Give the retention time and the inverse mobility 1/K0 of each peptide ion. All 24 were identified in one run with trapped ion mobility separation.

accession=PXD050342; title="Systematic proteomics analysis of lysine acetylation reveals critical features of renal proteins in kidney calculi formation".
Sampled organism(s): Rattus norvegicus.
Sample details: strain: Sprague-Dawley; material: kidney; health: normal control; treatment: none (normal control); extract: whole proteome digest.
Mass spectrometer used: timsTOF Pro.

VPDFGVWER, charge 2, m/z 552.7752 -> 1/K0 0.894, RT 56.4 min
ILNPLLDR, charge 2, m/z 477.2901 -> 1/K0 0.864, RT 52.3 min
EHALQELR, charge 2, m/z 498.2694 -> 1/K0 0.879, RT 12.6 min
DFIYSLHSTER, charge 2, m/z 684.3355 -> 1/K0 1.005, RT 39.9 min
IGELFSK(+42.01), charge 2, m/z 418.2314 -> 1/K0 0.784, RT 28.4 min
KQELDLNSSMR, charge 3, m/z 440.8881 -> 1/K0 0.768, RT 20.8 min
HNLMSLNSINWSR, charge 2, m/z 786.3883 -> 1/K0 1.050, RT 54.1 min
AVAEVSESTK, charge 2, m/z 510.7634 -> 1/K0 0.853, RT 9.0 min
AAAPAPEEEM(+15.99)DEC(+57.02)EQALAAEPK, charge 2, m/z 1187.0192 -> 1/K0 1.286, RT 34.4 min
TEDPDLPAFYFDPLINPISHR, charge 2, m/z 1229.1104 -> 1/K0 1.336, RT 80.6 min
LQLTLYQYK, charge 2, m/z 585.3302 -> 1/K0 0.956, RT 54.1 min
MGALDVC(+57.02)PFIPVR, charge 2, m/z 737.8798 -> 1/K0 0.993, RT 76.7 min
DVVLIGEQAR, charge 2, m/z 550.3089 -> 1/K0 0.904, RT 38.0 min
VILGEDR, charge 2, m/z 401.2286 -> 1/K0 0.783, RT 16.7 min
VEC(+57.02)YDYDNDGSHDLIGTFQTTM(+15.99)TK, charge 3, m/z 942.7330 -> 1/K0 1.047, RT 51.1 min
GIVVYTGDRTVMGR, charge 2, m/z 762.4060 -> 1/K0 1.088, RT 35.7 min
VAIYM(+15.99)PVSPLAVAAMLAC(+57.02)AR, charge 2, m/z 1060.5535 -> 1/K0 1.257, RT 84.1 min
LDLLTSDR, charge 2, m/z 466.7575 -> 1/K0 0.828, RT 38.6 min
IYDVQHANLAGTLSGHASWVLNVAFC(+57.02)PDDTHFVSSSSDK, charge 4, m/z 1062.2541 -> 1/K0 1.191, RT 78.3 min
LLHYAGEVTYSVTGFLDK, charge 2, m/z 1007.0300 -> 1/K0 1.251, RT 69.1 min
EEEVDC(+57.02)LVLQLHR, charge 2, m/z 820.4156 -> 1/K0 1.104, RT 56.0 min
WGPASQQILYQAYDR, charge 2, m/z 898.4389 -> 1/K0 1.113, RT 58.5 min
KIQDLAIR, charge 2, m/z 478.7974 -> 1/K0 0.843, RT 21.6 min
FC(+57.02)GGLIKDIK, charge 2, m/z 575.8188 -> 1/K0 0.951, RT 34.4 min